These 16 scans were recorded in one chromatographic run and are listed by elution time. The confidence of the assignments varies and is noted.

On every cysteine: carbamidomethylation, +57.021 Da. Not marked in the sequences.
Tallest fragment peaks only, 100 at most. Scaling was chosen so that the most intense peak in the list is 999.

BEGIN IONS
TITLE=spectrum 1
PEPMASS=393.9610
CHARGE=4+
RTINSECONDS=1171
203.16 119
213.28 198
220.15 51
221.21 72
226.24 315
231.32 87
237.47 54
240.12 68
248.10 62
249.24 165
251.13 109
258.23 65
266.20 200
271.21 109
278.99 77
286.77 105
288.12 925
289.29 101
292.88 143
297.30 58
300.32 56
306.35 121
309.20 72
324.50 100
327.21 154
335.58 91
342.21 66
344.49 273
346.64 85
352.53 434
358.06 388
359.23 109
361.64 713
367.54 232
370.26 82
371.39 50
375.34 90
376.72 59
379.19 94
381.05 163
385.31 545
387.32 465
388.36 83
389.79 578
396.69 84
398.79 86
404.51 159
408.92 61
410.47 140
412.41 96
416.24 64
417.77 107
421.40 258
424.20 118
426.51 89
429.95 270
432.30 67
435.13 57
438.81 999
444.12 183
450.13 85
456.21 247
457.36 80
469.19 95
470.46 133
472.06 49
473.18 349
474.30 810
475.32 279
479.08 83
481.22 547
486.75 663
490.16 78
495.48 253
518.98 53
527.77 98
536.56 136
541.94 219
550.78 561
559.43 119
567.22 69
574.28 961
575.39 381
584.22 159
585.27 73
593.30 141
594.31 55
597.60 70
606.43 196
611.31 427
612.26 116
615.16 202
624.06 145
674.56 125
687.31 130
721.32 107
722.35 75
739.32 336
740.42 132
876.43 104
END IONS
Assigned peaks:
y2 +LR	288.12
y3 +V	387.32
y4 +S	474.30
y5 +H	611.31
y6 +Q	739.32
y7 +H	876.43
y7 2+	438.81
y8 2+ +I	495.48
y9 2+ +Q	559.43
y10 2+ +E	624.06
y11 2+ +T	674.56
b2 +PQ	226.24
b3 +T	327.21
b4 +E	456.21
b5 +Q	584.22
b7 2+ +IH	417.77
b3-H2O	309.20
b5-NH3	567.22
y6 2+ or y3-NH3	370.26
parent-H2O 4+	389.79
y3 isotope	388.36
y4 isotope	475.32
b5 isotope	585.27
y5 isotope	612.26
y6 isotope	740.42
Interpretation: PQTEQIHQHSVLR 0.99

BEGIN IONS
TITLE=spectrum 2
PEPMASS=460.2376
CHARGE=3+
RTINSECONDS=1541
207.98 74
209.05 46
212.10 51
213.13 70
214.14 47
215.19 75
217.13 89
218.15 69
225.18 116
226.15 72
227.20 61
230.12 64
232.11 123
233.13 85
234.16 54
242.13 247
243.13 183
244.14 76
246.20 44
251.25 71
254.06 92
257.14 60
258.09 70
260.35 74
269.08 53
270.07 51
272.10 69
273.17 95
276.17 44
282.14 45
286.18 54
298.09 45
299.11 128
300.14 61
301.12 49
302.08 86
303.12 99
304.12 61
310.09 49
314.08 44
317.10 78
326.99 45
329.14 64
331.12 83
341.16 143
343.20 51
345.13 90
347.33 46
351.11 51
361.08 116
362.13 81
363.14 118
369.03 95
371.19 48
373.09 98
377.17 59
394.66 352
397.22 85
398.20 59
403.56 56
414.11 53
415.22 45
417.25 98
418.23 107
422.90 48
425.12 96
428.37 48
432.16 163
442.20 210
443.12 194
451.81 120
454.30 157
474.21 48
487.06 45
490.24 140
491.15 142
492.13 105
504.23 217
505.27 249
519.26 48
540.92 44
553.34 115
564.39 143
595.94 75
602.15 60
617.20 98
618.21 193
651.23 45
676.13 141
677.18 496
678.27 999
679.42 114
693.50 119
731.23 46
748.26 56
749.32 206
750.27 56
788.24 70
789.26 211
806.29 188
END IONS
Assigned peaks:
y2 +RK	303.12
y3 +D	418.23
y4 +T	519.26
y8 2+	490.24
b3 +GIQ	299.11
Interpretation: GIQTALEM(ox)TDRK 0.90

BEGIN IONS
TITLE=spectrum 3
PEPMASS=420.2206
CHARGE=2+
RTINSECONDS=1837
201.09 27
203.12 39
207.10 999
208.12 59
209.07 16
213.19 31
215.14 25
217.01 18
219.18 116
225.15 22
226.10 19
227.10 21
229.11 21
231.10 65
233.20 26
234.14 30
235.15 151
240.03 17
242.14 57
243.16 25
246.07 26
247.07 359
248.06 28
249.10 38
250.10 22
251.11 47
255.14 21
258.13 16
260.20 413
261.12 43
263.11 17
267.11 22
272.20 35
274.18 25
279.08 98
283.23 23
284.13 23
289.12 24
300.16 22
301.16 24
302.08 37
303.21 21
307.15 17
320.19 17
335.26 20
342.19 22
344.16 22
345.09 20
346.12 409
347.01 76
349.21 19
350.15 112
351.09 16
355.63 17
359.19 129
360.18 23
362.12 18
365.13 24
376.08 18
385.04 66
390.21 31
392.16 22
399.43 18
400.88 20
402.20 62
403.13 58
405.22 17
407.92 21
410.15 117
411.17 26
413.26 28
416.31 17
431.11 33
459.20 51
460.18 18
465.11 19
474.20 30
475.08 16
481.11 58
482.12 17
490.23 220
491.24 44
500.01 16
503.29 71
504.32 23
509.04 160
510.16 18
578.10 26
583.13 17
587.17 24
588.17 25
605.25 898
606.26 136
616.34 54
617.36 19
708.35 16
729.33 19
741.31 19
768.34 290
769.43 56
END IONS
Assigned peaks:
y2 +IK	260.20
y3 +V	359.19
y4 +M	490.23
y5 +D	605.25
y6 +Y	768.34
b2 +AY	235.15
b3 +D	350.15
b4 +M	481.11
y2-H2O	242.14
y3-NH3	342.19
a2	207.10
b3 isotope	351.09
y3 isotope	360.18
b4 isotope	482.12
y4 isotope	491.24
y5 isotope	606.26
y6 isotope	769.43
Interpretation: AYDMVIK 0.99

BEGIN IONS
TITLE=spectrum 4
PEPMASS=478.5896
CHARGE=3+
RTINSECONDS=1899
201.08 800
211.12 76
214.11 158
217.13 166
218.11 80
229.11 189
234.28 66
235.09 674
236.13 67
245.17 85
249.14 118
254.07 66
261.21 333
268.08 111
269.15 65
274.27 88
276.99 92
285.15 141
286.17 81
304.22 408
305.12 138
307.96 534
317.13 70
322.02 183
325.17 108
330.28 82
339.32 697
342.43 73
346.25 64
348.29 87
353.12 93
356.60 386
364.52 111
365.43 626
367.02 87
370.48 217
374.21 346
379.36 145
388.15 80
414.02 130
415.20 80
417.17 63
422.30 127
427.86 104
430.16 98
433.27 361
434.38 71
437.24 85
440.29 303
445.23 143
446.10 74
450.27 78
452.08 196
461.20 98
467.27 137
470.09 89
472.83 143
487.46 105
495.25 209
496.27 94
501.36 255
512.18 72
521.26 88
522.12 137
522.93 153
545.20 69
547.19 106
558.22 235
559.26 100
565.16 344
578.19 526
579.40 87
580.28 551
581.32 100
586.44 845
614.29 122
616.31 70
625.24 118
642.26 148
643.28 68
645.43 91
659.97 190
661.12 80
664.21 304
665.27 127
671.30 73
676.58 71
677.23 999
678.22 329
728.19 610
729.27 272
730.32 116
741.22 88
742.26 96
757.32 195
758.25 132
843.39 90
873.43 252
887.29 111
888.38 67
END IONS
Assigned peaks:
y2 +ER	304.22
y3 +E	433.27
y4 +F	580.28
y5 +P	677.23
y5 2+	339.32
y9 2+	586.44
y10 2+ +F	659.97
y10 3+	440.29
b4	547.19
b4 2+	274.27
b6 +PI	757.32
b6 2+	379.36
b7 2+ +P	427.86
b8 2+ +F	501.36
a2	235.09
parent-H2O 3+	472.83
y3 isotope	434.38
y4 isotope	581.32
y5 isotope	678.22
Interpretation: DFKRPIPFEER 0.99

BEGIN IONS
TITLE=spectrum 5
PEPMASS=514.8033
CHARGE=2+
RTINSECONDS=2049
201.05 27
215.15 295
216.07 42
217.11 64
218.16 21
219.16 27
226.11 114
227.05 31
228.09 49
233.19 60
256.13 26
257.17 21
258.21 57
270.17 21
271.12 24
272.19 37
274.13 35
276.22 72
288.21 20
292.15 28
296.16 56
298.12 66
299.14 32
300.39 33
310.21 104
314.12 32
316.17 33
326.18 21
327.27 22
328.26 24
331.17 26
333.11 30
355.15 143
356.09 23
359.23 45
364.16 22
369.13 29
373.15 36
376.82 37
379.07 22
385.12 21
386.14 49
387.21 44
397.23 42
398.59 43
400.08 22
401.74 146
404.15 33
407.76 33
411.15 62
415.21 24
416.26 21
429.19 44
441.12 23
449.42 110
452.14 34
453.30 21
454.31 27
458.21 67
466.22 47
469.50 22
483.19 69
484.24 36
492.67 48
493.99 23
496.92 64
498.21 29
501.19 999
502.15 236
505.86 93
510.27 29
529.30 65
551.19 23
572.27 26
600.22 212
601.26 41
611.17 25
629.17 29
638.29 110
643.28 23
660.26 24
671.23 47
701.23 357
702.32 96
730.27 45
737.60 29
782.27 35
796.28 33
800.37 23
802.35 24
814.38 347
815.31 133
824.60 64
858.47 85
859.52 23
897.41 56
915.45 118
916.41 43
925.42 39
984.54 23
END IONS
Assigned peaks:
y3 +QEK	404.15
y4 +P	501.19
y5 +V	600.22
y6 +T	701.23
y7 +L	814.38
y8 +T	915.45
b2 +LT	215.15
b4 +LT	429.19
y3-H2O	386.14
y4-H2O	483.19
y8-H2O	897.41
y8-H2O 2+	449.42
b3-H2O	310.21
b4-H2O	411.15
b5-H2O	510.27
parent-H2O 2+	505.86
y4 isotope	502.15
y5 isotope	601.26
y6 isotope	702.32
y7 isotope	815.31
y8 isotope	916.41
Interpretation: LTLTVPQEK 0.99

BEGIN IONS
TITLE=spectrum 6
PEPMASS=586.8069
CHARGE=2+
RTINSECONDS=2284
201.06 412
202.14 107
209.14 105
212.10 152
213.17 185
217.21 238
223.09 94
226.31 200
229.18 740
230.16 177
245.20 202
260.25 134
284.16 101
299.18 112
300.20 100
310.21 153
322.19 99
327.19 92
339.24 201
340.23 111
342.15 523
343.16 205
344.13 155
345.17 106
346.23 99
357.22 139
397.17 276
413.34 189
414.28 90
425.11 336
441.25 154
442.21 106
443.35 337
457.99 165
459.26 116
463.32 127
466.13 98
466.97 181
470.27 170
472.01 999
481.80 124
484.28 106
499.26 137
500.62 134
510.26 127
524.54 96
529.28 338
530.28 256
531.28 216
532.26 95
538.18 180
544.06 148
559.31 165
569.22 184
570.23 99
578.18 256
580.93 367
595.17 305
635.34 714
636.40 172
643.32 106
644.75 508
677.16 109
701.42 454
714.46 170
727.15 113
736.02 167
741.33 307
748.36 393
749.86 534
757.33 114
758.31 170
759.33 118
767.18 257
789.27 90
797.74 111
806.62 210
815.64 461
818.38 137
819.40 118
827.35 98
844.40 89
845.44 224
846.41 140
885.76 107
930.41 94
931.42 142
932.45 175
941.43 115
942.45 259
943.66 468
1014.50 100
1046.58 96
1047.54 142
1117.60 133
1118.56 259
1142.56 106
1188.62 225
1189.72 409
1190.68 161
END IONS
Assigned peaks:
y4	472.01
y5 +Y	635.34
y6 +I	748.36
y9 2+ +GDH	529.28
b4	425.11
b5 +I	538.18
b6 +Y	701.42
a4	397.17
y7 2+ or b8 2+	443.35
y5 isotope	636.40
Interpretation: DGDHIYALLR 0.98

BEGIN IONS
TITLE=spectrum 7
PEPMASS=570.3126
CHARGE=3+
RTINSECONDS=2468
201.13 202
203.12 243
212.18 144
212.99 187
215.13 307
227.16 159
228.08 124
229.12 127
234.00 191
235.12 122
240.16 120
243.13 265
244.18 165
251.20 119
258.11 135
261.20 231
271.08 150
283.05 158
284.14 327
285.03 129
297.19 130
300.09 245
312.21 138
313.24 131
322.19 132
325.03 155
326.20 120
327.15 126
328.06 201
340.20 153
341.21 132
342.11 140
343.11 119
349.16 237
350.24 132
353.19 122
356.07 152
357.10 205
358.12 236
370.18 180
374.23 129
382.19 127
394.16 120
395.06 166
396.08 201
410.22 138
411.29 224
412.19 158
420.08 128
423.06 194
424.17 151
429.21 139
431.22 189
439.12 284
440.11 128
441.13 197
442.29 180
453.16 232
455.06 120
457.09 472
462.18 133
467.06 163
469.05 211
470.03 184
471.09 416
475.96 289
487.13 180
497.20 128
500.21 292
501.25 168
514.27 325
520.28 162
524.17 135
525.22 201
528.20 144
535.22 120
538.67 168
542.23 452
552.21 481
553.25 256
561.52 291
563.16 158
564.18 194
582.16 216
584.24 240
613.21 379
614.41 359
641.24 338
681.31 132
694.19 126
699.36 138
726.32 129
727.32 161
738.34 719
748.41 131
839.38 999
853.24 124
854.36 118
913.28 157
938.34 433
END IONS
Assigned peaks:
y2 +NK	261.20
y3 +I	374.23
y5 +PI	584.24
y6 +G	641.24
b3 +VGN	271.08
b4 +G	328.06
b5 +L	441.13
b7 +EE	699.36
b6-H2O	552.21
a3 or y2-H2O	243.13
Interpretation: VGNGLEEGVNVGPIINK 0.99

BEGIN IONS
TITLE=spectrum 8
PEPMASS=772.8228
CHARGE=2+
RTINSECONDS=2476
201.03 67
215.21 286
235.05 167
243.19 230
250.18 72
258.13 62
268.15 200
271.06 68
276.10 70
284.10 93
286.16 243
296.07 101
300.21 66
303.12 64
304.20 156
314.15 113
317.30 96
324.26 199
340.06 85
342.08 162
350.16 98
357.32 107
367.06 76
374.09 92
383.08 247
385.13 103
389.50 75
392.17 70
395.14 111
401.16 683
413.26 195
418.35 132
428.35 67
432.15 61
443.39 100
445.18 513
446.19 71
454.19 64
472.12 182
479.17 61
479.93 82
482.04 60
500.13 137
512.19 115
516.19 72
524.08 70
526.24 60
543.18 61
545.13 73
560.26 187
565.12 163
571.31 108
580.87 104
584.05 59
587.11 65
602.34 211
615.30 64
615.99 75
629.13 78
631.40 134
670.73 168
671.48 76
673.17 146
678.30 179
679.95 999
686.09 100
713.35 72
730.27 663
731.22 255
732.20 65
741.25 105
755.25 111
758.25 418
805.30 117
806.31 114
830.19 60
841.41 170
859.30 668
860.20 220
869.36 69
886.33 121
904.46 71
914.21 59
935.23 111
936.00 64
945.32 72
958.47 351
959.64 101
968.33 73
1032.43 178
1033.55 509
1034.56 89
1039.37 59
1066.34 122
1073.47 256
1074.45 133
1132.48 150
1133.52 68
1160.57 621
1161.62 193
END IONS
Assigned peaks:
y2 +ER	304.20
y3 +N	418.35
y4 +F	565.12
y5 +L	678.30
y8 +MEQ	1066.34
b2 +SM(ox)	235.05
b3 +D	350.16
b4 +E	479.17
y2-H2O	286.16
y3-NH3	401.16
Interpretation: SM(ox)DEMEQLFNER 0.75; alternatively SMDEM(ox)EQLFNER 0.15

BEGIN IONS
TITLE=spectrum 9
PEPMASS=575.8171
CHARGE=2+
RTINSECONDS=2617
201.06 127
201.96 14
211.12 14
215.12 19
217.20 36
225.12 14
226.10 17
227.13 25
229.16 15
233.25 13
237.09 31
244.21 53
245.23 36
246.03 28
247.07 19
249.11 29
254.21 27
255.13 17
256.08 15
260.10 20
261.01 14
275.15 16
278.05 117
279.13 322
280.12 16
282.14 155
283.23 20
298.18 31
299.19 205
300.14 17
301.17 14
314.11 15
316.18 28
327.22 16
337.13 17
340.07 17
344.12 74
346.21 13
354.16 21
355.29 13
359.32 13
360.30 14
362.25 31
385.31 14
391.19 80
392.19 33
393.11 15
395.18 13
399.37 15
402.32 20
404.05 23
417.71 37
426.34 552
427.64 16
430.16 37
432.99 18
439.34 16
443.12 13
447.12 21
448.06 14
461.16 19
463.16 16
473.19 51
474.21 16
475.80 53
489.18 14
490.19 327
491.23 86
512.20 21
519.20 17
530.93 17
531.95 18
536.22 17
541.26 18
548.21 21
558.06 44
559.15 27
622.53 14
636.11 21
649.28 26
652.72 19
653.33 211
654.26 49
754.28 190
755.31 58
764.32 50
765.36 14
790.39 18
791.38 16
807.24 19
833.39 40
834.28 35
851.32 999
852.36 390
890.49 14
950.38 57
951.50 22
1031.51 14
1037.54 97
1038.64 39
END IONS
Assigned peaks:
y4	490.19
y5 +Y	653.33
y6 +T	754.28
y7 +P	851.32
y7 2+	426.34
y8 +V	950.38
y8 2+	475.80
y9 +S	1037.54
b2 +IS	201.06
y4-NH3	473.19
y7-H2O	833.39
b3-H2O	282.14
y4-NH3 isotope	474.21
y4 isotope	491.23
y5 isotope	654.26
y6 isotope	755.31
y7 isotope	852.36
y8 isotope	951.50
y9 isotope	1038.64
Interpretation: ISVPTYPFAR 0.99

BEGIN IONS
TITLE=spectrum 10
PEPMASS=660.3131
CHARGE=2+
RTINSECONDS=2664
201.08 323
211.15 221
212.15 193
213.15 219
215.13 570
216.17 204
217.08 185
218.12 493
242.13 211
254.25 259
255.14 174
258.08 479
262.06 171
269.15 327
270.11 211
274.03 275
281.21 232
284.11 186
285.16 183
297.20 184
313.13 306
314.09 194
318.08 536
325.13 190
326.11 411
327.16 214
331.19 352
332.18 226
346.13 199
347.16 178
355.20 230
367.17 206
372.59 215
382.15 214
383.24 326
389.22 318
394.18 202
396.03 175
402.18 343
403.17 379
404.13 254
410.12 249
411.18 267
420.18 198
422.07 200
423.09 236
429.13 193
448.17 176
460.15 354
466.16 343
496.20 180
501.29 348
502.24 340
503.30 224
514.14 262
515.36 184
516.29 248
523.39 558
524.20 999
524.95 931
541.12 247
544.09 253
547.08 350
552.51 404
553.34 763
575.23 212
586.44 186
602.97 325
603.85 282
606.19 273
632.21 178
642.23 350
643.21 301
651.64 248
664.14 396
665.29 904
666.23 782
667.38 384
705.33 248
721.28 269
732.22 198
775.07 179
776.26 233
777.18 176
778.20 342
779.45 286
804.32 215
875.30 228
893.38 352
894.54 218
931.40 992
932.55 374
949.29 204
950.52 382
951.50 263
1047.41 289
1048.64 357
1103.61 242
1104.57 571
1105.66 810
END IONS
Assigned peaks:
y3 +CIK	420.18
y4 +W	606.19
y5 +D	721.28
y7 +PI	931.40
y7 2+	466.16
b3 +MGE	318.08
b4 +A	389.22
y2-H2O	242.13
y3-H2O	402.18
parent-H2O 2+	651.64
y7 isotope	932.55
Interpretation: MGEAPIDWCIK 0.90

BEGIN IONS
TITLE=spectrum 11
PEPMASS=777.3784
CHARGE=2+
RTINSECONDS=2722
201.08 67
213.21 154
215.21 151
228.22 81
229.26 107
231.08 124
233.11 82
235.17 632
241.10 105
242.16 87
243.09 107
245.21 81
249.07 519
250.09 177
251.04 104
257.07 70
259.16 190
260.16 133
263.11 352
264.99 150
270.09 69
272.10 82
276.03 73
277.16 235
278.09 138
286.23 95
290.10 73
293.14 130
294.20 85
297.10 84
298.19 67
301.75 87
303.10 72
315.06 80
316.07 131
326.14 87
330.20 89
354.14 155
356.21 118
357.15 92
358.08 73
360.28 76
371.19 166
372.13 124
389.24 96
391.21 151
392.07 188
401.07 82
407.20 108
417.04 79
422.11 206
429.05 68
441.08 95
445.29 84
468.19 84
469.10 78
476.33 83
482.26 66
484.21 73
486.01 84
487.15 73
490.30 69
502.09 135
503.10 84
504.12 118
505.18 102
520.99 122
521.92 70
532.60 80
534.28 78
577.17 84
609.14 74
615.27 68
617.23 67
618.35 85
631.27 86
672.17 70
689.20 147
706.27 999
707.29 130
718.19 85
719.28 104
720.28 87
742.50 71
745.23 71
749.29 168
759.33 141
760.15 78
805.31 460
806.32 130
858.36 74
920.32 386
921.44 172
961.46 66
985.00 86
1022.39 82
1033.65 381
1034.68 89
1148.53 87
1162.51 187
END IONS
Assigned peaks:
y2 +DR	290.10
y3 +T	391.21
y5 +AF	609.14
y6 +P	706.27
y7 +V	805.31
y8 +D	920.32
y9 +L	1033.65
y10 +E	1162.51
b2 +VY	263.11
b3 +E	392.07
b6 +ELD	749.29
y2-H2O	272.10
b2-H2O	245.21
a2	235.17
y6 isotope	707.29
y7 isotope	806.32
y8 isotope	921.44
y9 isotope	1034.68
Interpretation: VYEELDVPAFTDR 0.99

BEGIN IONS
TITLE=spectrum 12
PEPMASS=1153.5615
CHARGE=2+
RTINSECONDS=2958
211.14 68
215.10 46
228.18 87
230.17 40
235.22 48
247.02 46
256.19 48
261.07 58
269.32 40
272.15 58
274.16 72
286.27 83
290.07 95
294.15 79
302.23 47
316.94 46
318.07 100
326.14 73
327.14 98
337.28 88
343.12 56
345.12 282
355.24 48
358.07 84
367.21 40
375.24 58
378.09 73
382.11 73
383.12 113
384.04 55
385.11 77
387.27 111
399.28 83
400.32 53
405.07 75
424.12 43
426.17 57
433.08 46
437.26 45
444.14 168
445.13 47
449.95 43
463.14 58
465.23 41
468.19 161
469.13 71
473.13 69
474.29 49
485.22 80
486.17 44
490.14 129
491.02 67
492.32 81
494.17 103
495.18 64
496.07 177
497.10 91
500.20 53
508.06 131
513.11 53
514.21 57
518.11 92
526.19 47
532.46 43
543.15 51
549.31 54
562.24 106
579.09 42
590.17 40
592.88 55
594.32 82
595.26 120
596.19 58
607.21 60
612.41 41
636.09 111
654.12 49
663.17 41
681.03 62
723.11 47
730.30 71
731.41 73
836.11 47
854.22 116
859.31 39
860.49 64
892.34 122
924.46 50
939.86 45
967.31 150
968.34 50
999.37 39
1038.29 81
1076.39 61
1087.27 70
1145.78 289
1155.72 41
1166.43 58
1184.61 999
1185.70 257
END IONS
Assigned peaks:
y2 +FK	294.15
y4 +AE	494.17
y6 +HV	730.30
y7 +E	859.31
b2 +QV	228.18
b3 +D	343.12
b6 +GIV	612.41
b2-NH3	211.14
b3-NH3	326.14
b4-H2O	382.11
b4-NH3	383.12
b5-NH3	496.07
b6-H2O	594.32
b6-NH3	595.26
a5	485.22
a7	731.41
b6-NH3 isotope	596.19
Interpretation: QVDGIVFMGGNITDEHVAEFK 0.90

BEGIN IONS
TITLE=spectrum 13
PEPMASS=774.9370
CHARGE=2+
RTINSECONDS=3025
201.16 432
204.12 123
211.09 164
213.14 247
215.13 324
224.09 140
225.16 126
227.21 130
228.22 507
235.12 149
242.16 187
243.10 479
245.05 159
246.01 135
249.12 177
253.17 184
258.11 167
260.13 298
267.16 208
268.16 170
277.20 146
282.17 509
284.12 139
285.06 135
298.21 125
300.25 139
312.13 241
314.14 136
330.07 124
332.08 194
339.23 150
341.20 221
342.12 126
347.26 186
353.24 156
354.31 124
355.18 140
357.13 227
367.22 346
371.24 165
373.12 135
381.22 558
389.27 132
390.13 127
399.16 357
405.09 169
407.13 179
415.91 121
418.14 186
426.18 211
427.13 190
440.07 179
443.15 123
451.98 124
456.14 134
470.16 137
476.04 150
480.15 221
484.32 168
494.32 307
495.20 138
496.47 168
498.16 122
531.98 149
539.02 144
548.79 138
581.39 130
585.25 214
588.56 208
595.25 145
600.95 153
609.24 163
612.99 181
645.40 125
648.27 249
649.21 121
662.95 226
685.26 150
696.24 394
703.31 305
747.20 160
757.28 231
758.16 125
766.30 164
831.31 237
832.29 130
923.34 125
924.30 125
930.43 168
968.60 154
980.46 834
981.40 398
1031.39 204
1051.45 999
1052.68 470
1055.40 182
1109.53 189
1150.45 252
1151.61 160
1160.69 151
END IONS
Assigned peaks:
y2 +IK	260.13
y3 +F	407.13
y4 +S	494.32
y5 +D	609.24
y6 +S	696.24
y8 +NI	923.34
y9 +G	980.46
y10 +A	1051.45
y11 +V	1150.45
b3 +VVI	312.13
b4 +S	399.16
b5 +V	498.16
b11	1055.40
y2-NH3	243.10
b4-H2O	381.22
b5-H2O	480.15
a3	284.12
y4 isotope	495.20
y9 isotope	981.40
y11 isotope	1151.61
Interpretation: VVISVAGNISDSFIK 0.99

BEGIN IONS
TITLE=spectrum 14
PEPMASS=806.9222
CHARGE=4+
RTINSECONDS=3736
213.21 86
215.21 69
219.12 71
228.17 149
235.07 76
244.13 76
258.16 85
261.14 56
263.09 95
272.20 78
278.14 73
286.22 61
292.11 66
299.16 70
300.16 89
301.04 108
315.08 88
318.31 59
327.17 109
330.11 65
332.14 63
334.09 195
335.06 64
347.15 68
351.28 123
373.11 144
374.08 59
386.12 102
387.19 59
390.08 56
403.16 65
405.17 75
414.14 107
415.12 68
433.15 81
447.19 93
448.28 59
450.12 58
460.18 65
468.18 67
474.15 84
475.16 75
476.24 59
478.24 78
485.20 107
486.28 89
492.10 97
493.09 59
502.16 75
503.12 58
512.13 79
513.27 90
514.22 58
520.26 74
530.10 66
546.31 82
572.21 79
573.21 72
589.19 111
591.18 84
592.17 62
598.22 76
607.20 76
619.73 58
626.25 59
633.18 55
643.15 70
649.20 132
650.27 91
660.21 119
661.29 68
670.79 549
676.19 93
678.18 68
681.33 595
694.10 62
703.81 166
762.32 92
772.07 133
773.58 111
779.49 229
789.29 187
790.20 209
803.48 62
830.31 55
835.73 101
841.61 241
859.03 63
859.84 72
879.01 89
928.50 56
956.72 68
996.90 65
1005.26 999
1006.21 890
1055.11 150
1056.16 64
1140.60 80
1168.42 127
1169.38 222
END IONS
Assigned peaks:
y3 +GFK	351.28
y11 2+	546.31
y13 2+ +IR	681.33
y18 2+	956.72
y19 2+ +P	1005.26
y19 3+	670.79
y23 2+	1168.42
b3 +SAV	258.16
b4 +D	373.11
b5 +F	520.26
b6 +A	591.18
y3-NH3	334.09
y4-NH3	447.19
Interpretation: SAVDFALWGGLVPGHIEDIRPMAEAGAIGFK 0.99

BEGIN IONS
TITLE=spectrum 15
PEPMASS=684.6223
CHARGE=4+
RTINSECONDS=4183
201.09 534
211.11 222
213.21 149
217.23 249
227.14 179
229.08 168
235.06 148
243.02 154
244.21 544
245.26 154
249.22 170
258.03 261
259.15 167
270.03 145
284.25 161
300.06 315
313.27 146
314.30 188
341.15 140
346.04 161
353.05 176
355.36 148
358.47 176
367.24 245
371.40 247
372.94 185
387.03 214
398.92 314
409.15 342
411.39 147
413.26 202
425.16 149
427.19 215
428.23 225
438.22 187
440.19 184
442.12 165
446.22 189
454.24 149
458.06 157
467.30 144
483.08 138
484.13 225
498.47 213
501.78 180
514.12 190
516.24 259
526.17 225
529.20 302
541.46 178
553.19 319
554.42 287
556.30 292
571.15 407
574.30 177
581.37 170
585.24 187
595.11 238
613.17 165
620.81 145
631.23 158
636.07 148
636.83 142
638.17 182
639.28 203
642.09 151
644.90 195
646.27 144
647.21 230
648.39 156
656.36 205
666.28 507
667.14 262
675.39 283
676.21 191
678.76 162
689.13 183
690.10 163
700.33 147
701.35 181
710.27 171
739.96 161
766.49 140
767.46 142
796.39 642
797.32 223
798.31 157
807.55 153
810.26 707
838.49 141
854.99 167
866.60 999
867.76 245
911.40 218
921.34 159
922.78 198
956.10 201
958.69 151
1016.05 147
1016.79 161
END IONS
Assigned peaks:
y2 +PK	244.21
y7	796.39
y7 2+	398.92
y8 +D	911.40
y13 2+	766.49
y14 2+ +S	810.26
y15 2+ +L	866.60
y17 2+ +AI	958.69
y18 2+ +D	1016.05
b2 +EV	229.08
b2-H2O	211.11
b4-H2O	427.19
b5-H2O	574.30
a2	201.09
y7 isotope	797.32
Interpretation: EVESFLDAILSIQEHIDPSLVRPK 0.99

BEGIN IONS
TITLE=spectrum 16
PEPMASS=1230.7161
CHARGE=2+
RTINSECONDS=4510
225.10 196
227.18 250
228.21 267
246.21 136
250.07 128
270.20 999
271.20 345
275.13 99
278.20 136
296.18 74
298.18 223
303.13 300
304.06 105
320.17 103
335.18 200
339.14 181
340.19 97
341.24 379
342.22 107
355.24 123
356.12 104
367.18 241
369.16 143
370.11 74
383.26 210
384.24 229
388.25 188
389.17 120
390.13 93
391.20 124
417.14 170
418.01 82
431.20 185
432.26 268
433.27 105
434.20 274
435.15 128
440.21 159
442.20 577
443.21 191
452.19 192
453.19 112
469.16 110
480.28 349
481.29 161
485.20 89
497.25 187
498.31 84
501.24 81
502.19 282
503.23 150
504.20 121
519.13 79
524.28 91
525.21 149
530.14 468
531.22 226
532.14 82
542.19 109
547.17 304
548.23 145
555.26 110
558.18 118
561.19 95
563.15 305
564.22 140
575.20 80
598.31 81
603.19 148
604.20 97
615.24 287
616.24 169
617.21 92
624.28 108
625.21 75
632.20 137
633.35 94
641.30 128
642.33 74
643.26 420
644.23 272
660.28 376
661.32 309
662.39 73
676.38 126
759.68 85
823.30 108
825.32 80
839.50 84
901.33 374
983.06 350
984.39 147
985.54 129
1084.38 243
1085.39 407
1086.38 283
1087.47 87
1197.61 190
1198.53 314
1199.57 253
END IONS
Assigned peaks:
y2 +VK	246.21
y4 +PV	442.20
y5 +I	555.26
y8 +GNI	839.50
b6	542.19
b7 +V	641.30
b9 +IA	825.32
y2-H2O	228.21
b4-H2O	339.14
b6-H2O	524.28
b6-NH3	525.21
b7-NH3	624.28
Interpretation: TALANAVIAAAANIDQLGNIIPVVK 0.90

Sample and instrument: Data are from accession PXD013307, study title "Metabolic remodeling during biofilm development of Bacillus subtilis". Taxonomy: Bacillus subtilis subsp. subtilis NCIB 3610 = ATCC 6051 = DSM 10. Experimental condition: strain: NCIB 3610; material: pellicle biofilm cells; time: 32 h. Digested with trypsin. The spectra were recorded with HCD fragmentation. Fragment m/z values are accurate only to about 0.5.